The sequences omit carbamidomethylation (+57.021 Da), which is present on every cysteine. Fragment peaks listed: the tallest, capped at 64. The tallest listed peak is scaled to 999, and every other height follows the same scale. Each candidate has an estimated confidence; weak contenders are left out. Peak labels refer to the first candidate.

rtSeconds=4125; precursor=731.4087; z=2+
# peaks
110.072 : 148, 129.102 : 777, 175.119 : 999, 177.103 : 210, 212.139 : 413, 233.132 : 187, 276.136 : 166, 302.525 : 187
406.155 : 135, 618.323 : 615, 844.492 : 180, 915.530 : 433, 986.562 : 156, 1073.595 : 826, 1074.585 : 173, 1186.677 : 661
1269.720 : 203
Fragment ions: 175.119 -> y1, 915.530 -> y9, 986.562 -> y10, 1073.595 -> y11, 1186.677 -> y12, 276.136 -> b2, 618.323 -> b6, 844.492 -> b8, 1269.720 -> y13-CH4SO, 212.139 -> b2-CH4SO
Candidate peptides:
* KM[Oxidation]ISAALLGALSDR (firm)
Formula: C62H112N18O20S; Theoretical neutral mass: 1460.8021 Da; Precursor error: +0.5 ppm

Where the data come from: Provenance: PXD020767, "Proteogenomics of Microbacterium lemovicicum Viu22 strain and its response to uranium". The material is from Microbacterium sp. LEw-1055. Experimental condition: strain: Viu22. Enzyme used for proteolysis: trypsin. Tandem mass spectra were obtained on Q Exactive HF.